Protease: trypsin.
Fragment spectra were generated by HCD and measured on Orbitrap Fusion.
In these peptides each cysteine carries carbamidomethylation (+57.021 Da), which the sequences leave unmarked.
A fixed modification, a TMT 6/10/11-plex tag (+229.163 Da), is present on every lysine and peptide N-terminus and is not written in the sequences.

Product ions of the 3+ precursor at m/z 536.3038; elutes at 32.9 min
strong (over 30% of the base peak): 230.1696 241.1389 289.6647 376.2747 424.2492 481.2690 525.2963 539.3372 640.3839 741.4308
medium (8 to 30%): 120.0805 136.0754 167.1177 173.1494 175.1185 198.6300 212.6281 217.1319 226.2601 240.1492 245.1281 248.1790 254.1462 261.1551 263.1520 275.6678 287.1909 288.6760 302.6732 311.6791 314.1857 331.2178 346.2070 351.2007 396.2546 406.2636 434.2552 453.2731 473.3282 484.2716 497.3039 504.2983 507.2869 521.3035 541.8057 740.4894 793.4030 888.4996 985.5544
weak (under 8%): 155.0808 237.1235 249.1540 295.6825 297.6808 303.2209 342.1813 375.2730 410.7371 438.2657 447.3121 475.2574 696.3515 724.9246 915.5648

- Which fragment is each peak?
  376.27  y1
539.34  y2
640.38  y3
741.43  y4
888.50  y5
985.55  y6
541.81  y7++
287.19  b1
424.25  b2
212.63  b2++
525.30  b3
263.15  b3++
311.68  b4++
507.29  b3-H2O
254.15  b3-H2O++
302.67  b4-H2O++
351.20  b5-H2O++
475.26  b7-H2O++
396.25  a2
497.30  a3
217.13  int PF-CO
245.13  int PF
342.18  int PPF
120.08  imm. F
136.08  imm. Y
230.17  intact tag

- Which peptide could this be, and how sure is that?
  {"GHTPPFTTYK": 0.99}

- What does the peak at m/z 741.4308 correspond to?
  The ion y4 accounts for m/z 741.4308: the last 4 residues (TTYK), charge 1+.

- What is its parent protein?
  Zinc finger C3H1 domain-containing protein (ZFC3H1, O60293), residues 1274 to 1283.

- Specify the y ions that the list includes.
  y1, y2, y3, y4, y5, y6 and y7.